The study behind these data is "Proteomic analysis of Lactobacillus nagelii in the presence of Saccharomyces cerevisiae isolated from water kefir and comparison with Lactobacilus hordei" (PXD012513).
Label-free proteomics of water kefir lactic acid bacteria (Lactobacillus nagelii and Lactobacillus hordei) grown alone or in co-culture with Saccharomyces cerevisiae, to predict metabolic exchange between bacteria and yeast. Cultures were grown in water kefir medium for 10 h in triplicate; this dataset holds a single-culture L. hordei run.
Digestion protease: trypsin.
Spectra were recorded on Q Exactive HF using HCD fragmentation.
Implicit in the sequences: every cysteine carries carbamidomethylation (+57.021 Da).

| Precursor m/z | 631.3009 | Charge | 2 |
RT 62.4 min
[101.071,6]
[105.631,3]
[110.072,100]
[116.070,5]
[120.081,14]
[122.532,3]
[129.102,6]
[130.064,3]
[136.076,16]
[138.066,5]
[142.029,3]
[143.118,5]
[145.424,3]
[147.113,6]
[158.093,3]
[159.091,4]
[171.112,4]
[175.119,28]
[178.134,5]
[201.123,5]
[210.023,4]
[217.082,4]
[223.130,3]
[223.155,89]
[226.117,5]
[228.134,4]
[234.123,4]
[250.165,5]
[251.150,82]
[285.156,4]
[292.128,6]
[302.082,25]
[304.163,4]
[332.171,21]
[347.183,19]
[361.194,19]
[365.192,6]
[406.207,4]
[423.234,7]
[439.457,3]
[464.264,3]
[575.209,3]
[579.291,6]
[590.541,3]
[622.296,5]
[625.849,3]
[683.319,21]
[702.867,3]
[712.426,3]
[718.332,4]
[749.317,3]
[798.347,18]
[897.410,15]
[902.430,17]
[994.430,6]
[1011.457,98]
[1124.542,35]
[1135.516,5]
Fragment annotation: y1 +R 175.119; y3 +TF 423.234; y5 +ME 683.319; y6 +D 798.347; y7 +V 897.410; y8 +N 1011.457; y9 +L 1124.542; b2 +HL 251.150; b3 +N 365.192; b4 +V 464.264; b5 +D 579.291; y1-NH3 158.093; y3-NH3 406.207; y8-NH3 994.430; b3-H2O 347.183; a2 223.155; precursor-H2O++ 622.296; int. LN 228.134; H immonium 110.072; F immonium 120.081
Proposed peptide: HLNVDMETFR (prob. 99%)
Calculated monoisotopic mass: 1260.5921 Da; Share of listed intensity explained: 71%; Bonds covered: 7 of 9; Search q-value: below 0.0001; Organism: Liquorilactobacillus hordei; Order not shown by the fragments: M6-E7, T8-F9